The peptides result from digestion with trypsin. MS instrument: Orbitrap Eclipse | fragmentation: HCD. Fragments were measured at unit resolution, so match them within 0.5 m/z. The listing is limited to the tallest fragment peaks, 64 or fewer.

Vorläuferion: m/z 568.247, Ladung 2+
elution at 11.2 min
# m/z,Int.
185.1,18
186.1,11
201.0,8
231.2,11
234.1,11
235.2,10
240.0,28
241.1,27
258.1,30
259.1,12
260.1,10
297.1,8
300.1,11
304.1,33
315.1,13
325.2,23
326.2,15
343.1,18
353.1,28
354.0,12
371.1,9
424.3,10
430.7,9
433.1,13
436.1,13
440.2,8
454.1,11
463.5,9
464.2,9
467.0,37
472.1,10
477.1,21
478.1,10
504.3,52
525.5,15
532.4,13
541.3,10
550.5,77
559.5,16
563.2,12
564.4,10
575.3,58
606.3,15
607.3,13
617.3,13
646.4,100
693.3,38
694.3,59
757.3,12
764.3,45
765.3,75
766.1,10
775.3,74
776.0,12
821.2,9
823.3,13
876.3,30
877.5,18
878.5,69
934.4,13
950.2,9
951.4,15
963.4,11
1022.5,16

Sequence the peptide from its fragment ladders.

Precursor m/z = 568.247, charge = 2+, neutral mass = 1134.479 Da.

y series | from C-terminus | start H2O + H+ (19.018):
y2 304.1: +285.1 = maybe E + R, or V + W; order not shown
y3 433.1: +129.0 = E
y4 504.3: +71.2 = A
y5 575.3: +71.0 = A
y6 646.4: +71.1 = A
y7 775.3: +128.9 = E
y8 876.3: +101.0 = T
y9 963.4: +87.1 = S
Step from the last y ion to MH+: 172.1 = maybe A + T, or D + G; order not shown

Reading, N- to C-terminus: [172.1 Da]STEAAAE[285.1 Da] (unresolved stretches are given as masses).

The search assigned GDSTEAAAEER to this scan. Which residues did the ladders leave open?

GD accounts for the 172.1 gap (calc. 172.048).
ER accounts for the 285.1 gap (calc. 285.144).
Peptide mass: 1134.479 Da (calculated).

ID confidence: 99%
Explained peaks: {"646.4": "y6+", "775.3": "y7+", "575.3": "y5+", "504.3": "y4+", "304.1": "y2+", "876.3": "y8+", "343.1": "b4-H2O+", "877.5": "y8+ M+1", "559.5": "precursor-H2O++", "433.1": "y3+", "963.4": "y9+", "260.1": "b3+"}